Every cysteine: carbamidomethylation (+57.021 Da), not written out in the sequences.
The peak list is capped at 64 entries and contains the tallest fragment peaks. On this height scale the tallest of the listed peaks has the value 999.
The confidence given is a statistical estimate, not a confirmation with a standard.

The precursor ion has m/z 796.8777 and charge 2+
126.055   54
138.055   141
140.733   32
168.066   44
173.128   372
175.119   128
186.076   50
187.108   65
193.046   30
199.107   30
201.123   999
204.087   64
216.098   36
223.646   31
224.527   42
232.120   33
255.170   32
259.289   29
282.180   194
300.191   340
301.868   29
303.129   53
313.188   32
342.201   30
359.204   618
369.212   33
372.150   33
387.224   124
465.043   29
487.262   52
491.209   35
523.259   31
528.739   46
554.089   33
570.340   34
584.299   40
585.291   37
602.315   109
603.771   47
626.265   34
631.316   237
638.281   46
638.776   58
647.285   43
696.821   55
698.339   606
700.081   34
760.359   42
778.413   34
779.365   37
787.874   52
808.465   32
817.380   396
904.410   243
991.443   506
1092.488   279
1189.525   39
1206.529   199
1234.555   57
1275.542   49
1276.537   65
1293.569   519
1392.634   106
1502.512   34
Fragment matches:
| m/z | ion |
|---|---|
| 175.119 | y1 +R |
| 359.204 | y3 +PS |
| 487.262 | y4 +Q |
| 631.316 | y6 +GS |
| 760.359 | y7 +E |
| 817.380 | y8 +G |
| 904.410 | y9 +S |
| 991.443 | y10 +S |
| 1092.488 | y11 +T |
| 1206.529 | y12 +N |
| 603.771 | y12++ |
| 1293.569 | y13 +S |
| 647.285 | y13++ |
| 1392.634 | y14 +V |
| 696.821 | y14++ |
| 201.123 | b2 +SL |
| 300.191 | b3 +V |
| 387.224 | b4 +S |
| 602.315 | b6 +NT |
| 1234.555 | b13 |
| 1276.537 | y13-NH3 |
| 638.281 | y13-H2O++ |
| 638.776 | y13-NH3++ |
| 282.180 | b3-H2O |
| 369.212 | b4-H2O |
| 584.299 | b6-H2O |
| 585.291 | b6-NH3 |
| 173.128 | a2 |
| 787.874 | precursor-H2O++ |
| 187.108 | internal VS |
| 216.098 | internal NT |
| 303.129 | internal SNT |
Top hit: SLVSNTSSGEGSQPSR (confident, 99%)
PTMs: none; Calculated monoisotopic mass: 1591.7438 Da; Share of listed intensity explained: 77%; Bonds covered: 12 of 15; Source protein: Ubiquilin-1 (UBQLN1, Q9UMX0); Location: 298-313; Residues the ladder does not order: S1-L2, G11-S12, P14-S15

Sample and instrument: Source organism: Homo sapiens. Conditions of this sample: material: cells; strain: 143B.TK- and its rho0 derivative (mixed); method: SILAC labelling, Q Exactive; silac mix: rho0 cells versus parental 143B.TK- cells. Fragmentation was carried out by HCD.